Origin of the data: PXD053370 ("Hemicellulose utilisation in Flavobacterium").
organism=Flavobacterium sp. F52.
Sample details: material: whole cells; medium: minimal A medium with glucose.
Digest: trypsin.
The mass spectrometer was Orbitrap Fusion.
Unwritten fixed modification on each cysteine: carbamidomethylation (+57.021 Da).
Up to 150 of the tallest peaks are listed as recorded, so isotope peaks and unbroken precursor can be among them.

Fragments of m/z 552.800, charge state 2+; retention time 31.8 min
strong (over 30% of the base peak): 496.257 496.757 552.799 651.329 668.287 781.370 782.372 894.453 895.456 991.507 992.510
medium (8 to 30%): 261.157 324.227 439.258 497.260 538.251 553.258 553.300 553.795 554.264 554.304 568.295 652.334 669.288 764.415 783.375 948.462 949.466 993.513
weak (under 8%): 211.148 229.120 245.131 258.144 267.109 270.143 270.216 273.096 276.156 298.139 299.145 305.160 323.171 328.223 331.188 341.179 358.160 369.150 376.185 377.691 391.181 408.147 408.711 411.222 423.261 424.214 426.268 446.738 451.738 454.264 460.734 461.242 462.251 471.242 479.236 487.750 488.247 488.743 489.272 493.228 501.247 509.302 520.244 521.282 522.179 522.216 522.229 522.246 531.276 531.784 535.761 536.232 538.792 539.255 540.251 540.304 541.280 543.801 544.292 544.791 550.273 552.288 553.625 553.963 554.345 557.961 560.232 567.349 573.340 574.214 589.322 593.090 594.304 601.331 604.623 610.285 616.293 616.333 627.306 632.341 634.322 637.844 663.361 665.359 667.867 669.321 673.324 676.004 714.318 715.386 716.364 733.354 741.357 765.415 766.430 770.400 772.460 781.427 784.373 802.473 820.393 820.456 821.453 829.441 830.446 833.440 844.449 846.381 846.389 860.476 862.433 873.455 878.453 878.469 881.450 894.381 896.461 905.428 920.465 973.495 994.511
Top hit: LPLLDEYNK, probability 99%
PTMs: none; Chemical formula: C51H81N11O16; Calculated monoisotopic mass: 1103.5863 Da; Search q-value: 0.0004; Neutral mass: 1103.585 Da; Order not shown by the fragments: D5-E6, N8-K9
Assigned peaks: 496.26 y8++; 781.37 y6; 991.51 y8; 894.45 y7; 496.76 y8++ iso1; 668.29 y5; 992.51 y8 iso1; 552.80 prec++; 895.46 y7 iso1; 782.37 y6 iso1; 553.30 prec++ iso1; 497.26 y8++ iso2; 568.30 int. PLLDE; 261.16 y2; 783.38 y6 iso2; 669.29 y5 iso1; 993.51 y8 iso2; 324.23 b3; 358.16 int. LDE; 424.21 y3; 844.45 b7; 896.46 y7 iso2; 522.18 int. DEYN; 471.24 int. LLDE; 994.51 y8 iso3; 784.37 y6 iso3; 973.50 y8-H2O; 536.23 y4-NH3